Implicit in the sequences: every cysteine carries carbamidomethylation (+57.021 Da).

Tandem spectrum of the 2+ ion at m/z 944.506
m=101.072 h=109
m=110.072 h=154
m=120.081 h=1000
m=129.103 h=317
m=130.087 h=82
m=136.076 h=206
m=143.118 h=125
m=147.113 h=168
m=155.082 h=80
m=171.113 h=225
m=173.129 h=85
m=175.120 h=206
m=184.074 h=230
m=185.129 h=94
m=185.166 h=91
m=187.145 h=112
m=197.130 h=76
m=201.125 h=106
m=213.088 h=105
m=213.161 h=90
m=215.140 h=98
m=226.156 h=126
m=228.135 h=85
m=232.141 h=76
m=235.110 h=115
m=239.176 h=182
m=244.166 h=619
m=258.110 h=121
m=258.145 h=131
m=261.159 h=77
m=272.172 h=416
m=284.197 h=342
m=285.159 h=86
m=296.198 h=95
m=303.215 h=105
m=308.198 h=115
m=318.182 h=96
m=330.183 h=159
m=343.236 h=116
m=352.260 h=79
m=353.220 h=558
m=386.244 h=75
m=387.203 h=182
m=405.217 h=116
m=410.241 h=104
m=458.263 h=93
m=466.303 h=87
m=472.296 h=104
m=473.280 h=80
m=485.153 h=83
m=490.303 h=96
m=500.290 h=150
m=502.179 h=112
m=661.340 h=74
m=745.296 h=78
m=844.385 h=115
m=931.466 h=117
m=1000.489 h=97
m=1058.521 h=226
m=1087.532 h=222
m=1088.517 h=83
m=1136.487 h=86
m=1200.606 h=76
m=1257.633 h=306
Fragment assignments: {"y1": 147.113, "y2": 244.166, "y3": 343.236, "y4": 458.263, "y9": 1000.489, "y10": 1087.532, "y11": 1200.606, "y12": 1257.633, "b2": 171.113, "b3": 284.197, "y1-H2O": 129.103, "y1-NH3": 130.087, "y2-H2O": 226.156, "b5-H2O": 500.290, "a2": 143.118, "SIG internal": 258.145, "GIF internal": 318.182, "GIFS internal": 405.217, "QEED internal": 502.179, "immonium Q": 101.072, "immonium F": 120.081}
Sequence: LGIFSIGLSGVQEEDVPK (99%)
Theoretical neutral mass: 1886.9989 Da
Intensity explained: 45%
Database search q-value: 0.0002
Protein match: Presequence protease, mitochondrial (cym-1, Q7S7C0)
Protein positions: 373-390
Protein's organism: Neurospora crassa
Observed mass: 1886.997 Da

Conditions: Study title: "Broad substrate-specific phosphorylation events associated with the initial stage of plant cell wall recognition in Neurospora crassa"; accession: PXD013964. The analysed material came from Neurospora crassa. Sample details: strain: FGSC 2489; genotype: wild type; medium: Vogel's salts, pre-grown on 2% sucrose; treatment: cellobiose; dose: 0.5%; time: 2 minute. Digested with trypsin. Acquisition instrument: Q Exactive.